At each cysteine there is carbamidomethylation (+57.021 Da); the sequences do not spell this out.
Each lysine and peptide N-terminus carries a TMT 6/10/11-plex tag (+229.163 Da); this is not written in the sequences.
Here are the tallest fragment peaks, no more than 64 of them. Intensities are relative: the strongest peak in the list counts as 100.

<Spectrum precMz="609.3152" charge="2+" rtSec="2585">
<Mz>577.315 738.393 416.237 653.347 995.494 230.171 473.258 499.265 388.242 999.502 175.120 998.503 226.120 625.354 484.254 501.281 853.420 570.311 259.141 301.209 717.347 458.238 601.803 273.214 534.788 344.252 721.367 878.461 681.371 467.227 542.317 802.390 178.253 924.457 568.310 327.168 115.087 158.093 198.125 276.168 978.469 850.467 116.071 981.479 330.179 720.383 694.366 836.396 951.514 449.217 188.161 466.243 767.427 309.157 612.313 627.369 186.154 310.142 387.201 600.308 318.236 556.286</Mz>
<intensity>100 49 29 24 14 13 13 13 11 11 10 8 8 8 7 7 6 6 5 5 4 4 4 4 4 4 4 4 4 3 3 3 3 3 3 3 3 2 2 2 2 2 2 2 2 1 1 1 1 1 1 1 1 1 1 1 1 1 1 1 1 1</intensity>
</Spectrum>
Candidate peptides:
* ADGPM(ox)PQTR [99%]
Theoretical neutral mass: 1216.6073 Da
Precursor mass error: +7.0 ppm
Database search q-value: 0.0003
Source protein: Elongation factor Tu (tuf, B8G1W4)
Protein positions: 109-117
Order not shown by the fragments: P6-Q7
Identified fragments:
precursor-CH4SO^2	577.315
y7-CH4SO	738.393
b2	416.237
b5-CH4SO	653.347
whole tag	230.171
b3	473.258
a2	388.242
y1	175.120
y4-NH3	484.254
y4	501.281
y8-CH4SO	853.420
b4	570.311
y2-NH3	259.141
b1	301.209
b5	717.347
a1	273.214
b7-CH4SO	878.461
y6-CH4SO	681.371
a4	542.317
y7	802.390
b7-H2O	924.457
internal-PQT	327.168
y1-NH3	158.093
y2	276.168
internal-PQT-H2O	309.157
y3-NH3	387.201
precursor-H2O^2	600.308

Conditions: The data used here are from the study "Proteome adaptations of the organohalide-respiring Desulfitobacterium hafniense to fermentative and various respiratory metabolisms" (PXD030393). The sample material stems from Desulfitobacterium hafniense DCB-2. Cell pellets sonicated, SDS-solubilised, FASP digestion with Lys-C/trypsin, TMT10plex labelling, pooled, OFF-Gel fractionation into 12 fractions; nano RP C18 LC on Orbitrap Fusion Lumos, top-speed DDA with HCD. Conditions of this sample: strain: DCB-2; material: cells; extract: OFF-Gel peptide fraction; fraction: 07. The protease used was trypsin. Acquired on Orbitrap Fusion Lumos with HCD.